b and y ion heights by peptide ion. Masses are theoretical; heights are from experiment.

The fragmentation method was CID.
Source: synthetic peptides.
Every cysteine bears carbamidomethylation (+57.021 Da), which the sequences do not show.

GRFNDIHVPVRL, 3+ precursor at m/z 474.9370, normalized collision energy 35
181.103 1 b3^2
194.139 1 y3^2
214.130 1 b2
238.124 1 b4^2
242.666 2 y4^2
288.203 1 y2
292.200 1 y5^2
295.638 1 b5^2
352.180 1 b6^2
360.729 31 y6^2
387.271 1 y3
417.271 96 y7^2
420.709 86 b7^2
470.243 2 b8^2
474.785 1 y8^2
475.241 1 b4
484.324 100 y4
531.806 1 y9^2
568.304 1 b10^2
583.393 41 y5
590.268 95 b5
605.341 1 y10^2
646.355 1 b11^2
703.352 25 b6
720.452 4 y6
840.411 3 b7
939.480 1 b8

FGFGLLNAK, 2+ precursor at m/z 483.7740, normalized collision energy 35
147.113 2 y1
205.097 28 b2
218.150 7 y2
223.142 1 y4^2
279.684 1 y5^2
308.195 2 y6^2
332.193 20 y3
352.166 18 b3
381.729 57 y7^2
409.187 8 b4
410.240 5 y8^2
445.277 53 y4
522.271 21 b5
558.361 22 y5
615.382 100 y6
635.355 11 b6
749.398 4 b7
762.451 67 y7
819.472 32 y8
820.435 16 b8

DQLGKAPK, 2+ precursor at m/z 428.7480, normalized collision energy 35
147.113 5 y1
222.152 1 y4^2
244.093 78 b2
244.166 78 y2
307.169 4 b6^2
307.205 4 y6^2
315.203 24 y3
357.177 19 b3
371.235 55 y7^2
414.198 23 b4
443.298 4 y4
500.319 73 y5
542.293 10 b5
613.330 100 b6
613.403 100 y6
710.383 6 b7
741.462 1 y7

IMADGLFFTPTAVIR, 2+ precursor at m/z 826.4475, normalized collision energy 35
245.132 1 b2
288.203 3 y2
316.169 1 b3
379.232 1 y7^2
387.271 3 y3
431.196 6 b4
458.309 2 y4
488.217 6 b5
526.300 2 y9^2
559.356 1 y5
582.842 1 y10^2
601.301 16 b6
611.353 1 y11^2
656.409 57 y6
668.867 1 y12^2
704.385 8 y13^2
748.370 22 b7
757.457 62 y7
769.905 2 y14^2
895.438 17 b8
904.525 87 y8
996.486 12 b9
1051.594 100 y9
1093.539 1 b10
1164.678 7 y10
1194.586 1 b11
1221.699 13 y11
1265.623 2 b12
1336.726 6 y12
1364.692 3 b13
1407.763 5 y13
1477.776 3 b14
1538.804 1 y14

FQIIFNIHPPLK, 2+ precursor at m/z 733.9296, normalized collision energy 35
260.197 1 y2
276.134 32 b2
352.726 1 y6^2
357.250 7 y3
389.218 21 b3
454.302 96 y4
483.282 1 y8^2
502.302 7 b4
507.282 1 b8^2
539.824 2 y9^2
555.808 2 b9^2
591.361 20 y5
596.366 23 y10^2
604.335 3 b10^2
649.371 5 b5
660.395 3 y11^2
660.877 3 b11^2
704.445 8 y6
763.414 4 b6
818.488 21 y7
876.498 12 b7
965.557 64 y8
1013.557 100 b8
1078.641 45 y9
1110.609 5 b9
1191.725 39 y10
1207.662 1 b10
1319.783 1 y11
1320.746 5 b11